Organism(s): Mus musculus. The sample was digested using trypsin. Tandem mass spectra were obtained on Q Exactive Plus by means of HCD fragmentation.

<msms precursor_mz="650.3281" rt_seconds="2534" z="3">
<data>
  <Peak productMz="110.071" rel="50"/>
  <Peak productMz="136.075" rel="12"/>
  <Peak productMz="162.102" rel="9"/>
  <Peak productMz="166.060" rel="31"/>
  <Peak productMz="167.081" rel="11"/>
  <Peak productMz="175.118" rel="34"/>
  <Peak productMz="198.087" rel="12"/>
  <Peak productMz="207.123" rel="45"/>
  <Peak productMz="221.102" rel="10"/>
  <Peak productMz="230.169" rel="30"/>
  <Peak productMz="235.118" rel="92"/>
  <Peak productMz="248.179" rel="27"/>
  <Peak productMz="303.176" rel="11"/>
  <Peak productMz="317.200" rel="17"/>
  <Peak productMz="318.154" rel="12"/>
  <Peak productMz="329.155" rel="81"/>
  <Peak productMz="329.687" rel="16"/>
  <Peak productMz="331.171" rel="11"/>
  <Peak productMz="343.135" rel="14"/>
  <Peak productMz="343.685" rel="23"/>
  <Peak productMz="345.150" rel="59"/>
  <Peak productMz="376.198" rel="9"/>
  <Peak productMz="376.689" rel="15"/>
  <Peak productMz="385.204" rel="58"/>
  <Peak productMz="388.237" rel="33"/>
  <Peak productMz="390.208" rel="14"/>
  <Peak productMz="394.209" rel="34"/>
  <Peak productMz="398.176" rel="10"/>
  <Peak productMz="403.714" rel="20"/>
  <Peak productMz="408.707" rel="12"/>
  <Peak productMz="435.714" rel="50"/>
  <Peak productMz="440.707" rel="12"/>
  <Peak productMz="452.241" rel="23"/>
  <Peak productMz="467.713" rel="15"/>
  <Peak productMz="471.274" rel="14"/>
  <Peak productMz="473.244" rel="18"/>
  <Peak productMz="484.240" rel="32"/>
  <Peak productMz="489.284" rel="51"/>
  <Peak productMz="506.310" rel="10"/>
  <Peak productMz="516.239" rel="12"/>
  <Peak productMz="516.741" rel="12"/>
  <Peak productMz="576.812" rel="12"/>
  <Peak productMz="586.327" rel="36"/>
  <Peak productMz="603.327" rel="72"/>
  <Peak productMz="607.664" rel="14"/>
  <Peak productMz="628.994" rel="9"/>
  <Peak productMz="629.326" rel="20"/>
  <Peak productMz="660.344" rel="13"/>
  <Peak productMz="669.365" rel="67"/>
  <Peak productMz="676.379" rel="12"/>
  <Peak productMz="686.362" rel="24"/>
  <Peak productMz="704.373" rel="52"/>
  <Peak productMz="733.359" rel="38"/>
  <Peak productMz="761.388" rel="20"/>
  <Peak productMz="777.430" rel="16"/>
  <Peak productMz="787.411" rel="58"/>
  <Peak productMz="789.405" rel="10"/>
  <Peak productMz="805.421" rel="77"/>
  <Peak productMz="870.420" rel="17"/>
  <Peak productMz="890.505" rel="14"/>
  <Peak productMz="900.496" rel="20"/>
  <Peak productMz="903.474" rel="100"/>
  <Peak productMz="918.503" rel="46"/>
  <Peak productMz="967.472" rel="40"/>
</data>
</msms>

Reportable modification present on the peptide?
Yes (a TMT 6/10/11-plex tag on the N-terminus, oxidation on M10 and oxidation on M12).

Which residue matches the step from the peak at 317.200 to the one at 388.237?
It works out to 71.037, which fits alanine (A) (residue mass 71.037).

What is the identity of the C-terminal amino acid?
Arginine, i.e. R.

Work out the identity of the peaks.
175.12 = y1 +R, 303.18 = y2 +Q, 390.21 = y3 +S, 467.71 = y7++, 516.24 = y8++ +P, 317.20 = b1 +[+229.1629]-S, 388.24 = b2 +A, 489.28 = b3 +T, 603.33 = b4 +N, 704.37 = b5 +T, 805.42 = b6 +T, 918.50 = b7 +L, 576.81 = b9++ +PH, 473.24 = y4-CH4SO, 586.33 = y5-CH4SO, 733.36 = y6-CH4SO, 870.42 = y7-CH4SO, 435.71 = y7-CH4SO++, 967.47 = y8-CH4SO, 484.24 = y8-CH4SO++, 471.27 = b3-H2O, 686.36 = b5-H2O, 787.41 = b6-H2O, 900.50 = b7-H2O, 676.38 = a5, 777.43 = a6, 890.51 = a7, 628.99 = precursor-CH4SO+++, 110.07 = imm H, 230.17 = tag ion, 516.74 = y8++ 13C

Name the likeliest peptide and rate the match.
[+229.1629]-SATNTTLPHM[+15.9949]LM[+15.9949]SQR (firm)